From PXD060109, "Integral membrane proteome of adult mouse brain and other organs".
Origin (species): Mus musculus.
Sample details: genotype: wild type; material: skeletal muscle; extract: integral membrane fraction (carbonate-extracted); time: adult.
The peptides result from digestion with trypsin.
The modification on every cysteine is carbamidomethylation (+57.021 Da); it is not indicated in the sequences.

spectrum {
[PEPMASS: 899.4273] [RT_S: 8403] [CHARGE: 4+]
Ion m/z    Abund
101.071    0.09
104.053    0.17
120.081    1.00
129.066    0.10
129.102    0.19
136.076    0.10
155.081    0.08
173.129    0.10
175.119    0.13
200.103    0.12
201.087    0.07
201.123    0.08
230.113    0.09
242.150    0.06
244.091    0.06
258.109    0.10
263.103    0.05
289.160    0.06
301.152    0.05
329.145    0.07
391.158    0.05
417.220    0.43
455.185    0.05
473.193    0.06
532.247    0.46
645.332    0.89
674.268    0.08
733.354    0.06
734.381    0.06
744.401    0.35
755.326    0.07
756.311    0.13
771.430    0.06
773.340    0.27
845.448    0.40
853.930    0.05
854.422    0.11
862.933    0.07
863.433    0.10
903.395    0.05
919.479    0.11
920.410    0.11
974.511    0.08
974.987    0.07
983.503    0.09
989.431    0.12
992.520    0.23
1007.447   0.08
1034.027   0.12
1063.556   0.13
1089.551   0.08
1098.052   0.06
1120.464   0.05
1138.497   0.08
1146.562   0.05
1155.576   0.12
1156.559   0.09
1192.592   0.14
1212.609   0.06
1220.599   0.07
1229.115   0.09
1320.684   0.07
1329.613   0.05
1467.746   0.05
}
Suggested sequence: AGAEGSSNVFSMFDQTQIQEFKEAFTVIDQNR
Estimated probability: 0.99
Mods: none
Molecular formula: C156H236N42O54S
Theoretical neutral mass: 3593.6733 Da
Cleavages seen: 27 of 31
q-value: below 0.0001
Organism: Mus musculus
Neutral mass: 3593.680 Da
Order not fixed by the main ion series: A1-G2, G5-S6, S7-N8, Q19-E20
Identified fragments:
m/z 175.119: y1
m/z 289.160: y2
m/z 417.220: y3
m/z 532.247: y4
m/z 645.332: y5
m/z 744.401: y6
m/z 845.448: y7
m/z 992.520: y8
m/z 1063.556: y9
m/z 1192.592: y10
m/z 1320.684: y11
m/z 1467.746: y12
m/z 734.381: y12^2+
m/z 862.933: y14^2+
m/z 919.479: y15^2+
m/z 983.503: y16^2+
m/z 1034.027: y17^2+
m/z 1098.052: y18^2+
m/z 1155.576: y19^2+
m/z 1229.115: y20^2+
m/z 129.066: b2
m/z 200.103: b3
m/z 329.145: b4
m/z 473.193: b6
m/z 674.268: b8
m/z 773.340: b9
m/z 920.410: b10
m/z 1007.447: b11
m/z 1138.497: b12
m/z 974.511: y8-H2O
m/z 853.930: y14-H2O^2+
m/z 854.422: y14-NH3^2+
m/z 974.987: y16-NH3^2+
m/z 1089.551: y18-NH3^2+
m/z 1146.562: y19-H2O^2+
m/z 1220.599: y20-NH3^2+
m/z 1329.613: y22-NH3^2+
m/z 455.185: b6-H2O
m/z 755.326: b9-H2O
m/z 756.311: b9-NH3
m/z 903.395: b10-NH3
m/z 989.431: b11-H2O
m/z 1120.464: b12-H2O
m/z 101.071: a2
m/z 301.152: a4
m/z 173.129: internal TV-CO
m/z 201.087: internal AE
m/z 201.123: internal TV
m/z 230.113: internal QT
m/z 242.150: internal QI
m/z 244.091: internal DQ
m/z 258.109: internal QE
m/z 263.103: internal FD
m/z 391.158: internal FDQ
m/z 104.053: immonium M
m/z 120.081: immonium F
m/z 863.433: y14^2+ M+1